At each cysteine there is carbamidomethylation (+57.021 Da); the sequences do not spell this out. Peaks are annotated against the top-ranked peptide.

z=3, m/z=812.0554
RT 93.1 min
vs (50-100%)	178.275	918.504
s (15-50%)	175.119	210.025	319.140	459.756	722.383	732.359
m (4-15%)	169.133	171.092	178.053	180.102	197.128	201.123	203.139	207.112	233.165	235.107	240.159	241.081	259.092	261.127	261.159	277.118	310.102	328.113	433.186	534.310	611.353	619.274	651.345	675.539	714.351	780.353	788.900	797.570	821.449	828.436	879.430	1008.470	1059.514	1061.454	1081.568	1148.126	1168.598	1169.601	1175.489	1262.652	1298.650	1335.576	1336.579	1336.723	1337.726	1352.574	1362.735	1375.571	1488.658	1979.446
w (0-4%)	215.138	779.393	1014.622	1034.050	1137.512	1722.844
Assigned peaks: 175.12 is y1, 197.13 is b2-CH4SO, 201.12 is internal SL, 233.17 is internal IF-CO, 241.08 is internal EE-H2O, 259.09 is internal EE, 261.13 is b2, 261.16 is internal IF, 277.12 is internal FE, 459.76 is y8++, 619.27 is b5, 651.35 is y5, 714.35 is b6-H2O, 722.38 is y6, 732.36 is b6, 821.45 is y7, 879.43 is b7, 918.50 is y8, 1008.47 is b8, 1081.57 is y9, 1137.51 is b9, 1168.60 is y10, 1169.60 is y10 isotope, 1335.58 is b11-H2O, 1336.58 is b11-H2O isotope
Interpretation: LM(+15.99)QTEIFEEESYPVASLFER
Estimated confidence: 99%
PTMs: oxidation on M2 | Calculated mass: 2433.1410 Da | Precursor mass error: +1.4 ppm | Bond coverage: 13 of 19 | Source protein: DNA replication licensing factor MCM3 (MCM3, P24279) | Residues: 913-932 | Measured neutral mass: 2433.144 Da

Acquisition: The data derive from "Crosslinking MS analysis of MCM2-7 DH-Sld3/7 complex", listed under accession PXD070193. The sample was obtained from Saccharomyces cerevisiae. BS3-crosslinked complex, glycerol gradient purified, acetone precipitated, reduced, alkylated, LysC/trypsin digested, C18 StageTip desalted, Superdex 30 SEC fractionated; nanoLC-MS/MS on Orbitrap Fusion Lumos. Recorded for this sample: run type: fraction series; material: purified MCM2-7 double hexamer-Sld3/Sld7 protein complex; treatment: BS3 crosslinking; dose: 5 mM BS3; extract: tryptic peptides, size exclusion enriched crosslinked peptides; fraction: SEC fraction 8. Enzymatic digestion was performed using trypsin. The instrument was Orbitrap Fusion Lumos.